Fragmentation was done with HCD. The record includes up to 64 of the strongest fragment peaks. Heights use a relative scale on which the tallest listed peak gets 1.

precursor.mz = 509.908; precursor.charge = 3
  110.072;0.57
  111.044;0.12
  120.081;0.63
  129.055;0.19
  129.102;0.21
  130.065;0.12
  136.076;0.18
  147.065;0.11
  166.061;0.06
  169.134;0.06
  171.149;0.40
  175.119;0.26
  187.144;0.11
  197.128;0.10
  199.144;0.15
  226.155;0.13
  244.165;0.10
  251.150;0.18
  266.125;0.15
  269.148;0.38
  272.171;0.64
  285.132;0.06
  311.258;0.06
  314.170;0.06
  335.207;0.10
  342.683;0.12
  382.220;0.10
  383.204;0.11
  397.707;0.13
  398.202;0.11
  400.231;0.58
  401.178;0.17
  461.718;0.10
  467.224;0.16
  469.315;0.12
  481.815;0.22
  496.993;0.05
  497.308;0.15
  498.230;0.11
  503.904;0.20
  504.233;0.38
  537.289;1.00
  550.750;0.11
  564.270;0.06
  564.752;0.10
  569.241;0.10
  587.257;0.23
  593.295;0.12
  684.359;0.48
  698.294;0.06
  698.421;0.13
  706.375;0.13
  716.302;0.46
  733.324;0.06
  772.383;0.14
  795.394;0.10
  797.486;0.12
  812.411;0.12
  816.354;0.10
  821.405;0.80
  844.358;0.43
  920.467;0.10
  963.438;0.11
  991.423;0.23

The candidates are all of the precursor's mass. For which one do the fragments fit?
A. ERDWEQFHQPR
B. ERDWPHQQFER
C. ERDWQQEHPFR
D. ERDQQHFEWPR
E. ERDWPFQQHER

ERDWEQFHQPR, candidate A.

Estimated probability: 99%
Assignments: imm(H) 110.072, imm(F) 120.081, y1 175.119, int. HQ 266.125, y4++ 269.148, y2 272.171, int. FH 285.132, y5++ 342.683, y3-H2O 382.220, y3-NH3 383.204, y6-NH3++ 398.202, y3 400.231, b3 401.178, p-H2O+++ 503.904, p-NH3+++ 504.233, y4 537.289, y8++ 564.270, b8++ 564.752, b4-H2O 569.241, b4 587.257, y5 684.359, b5-H2O 698.294, b5 716.302, y6-NH3 795.394, y6 812.411, b6 844.358, a7 963.438, b7 991.423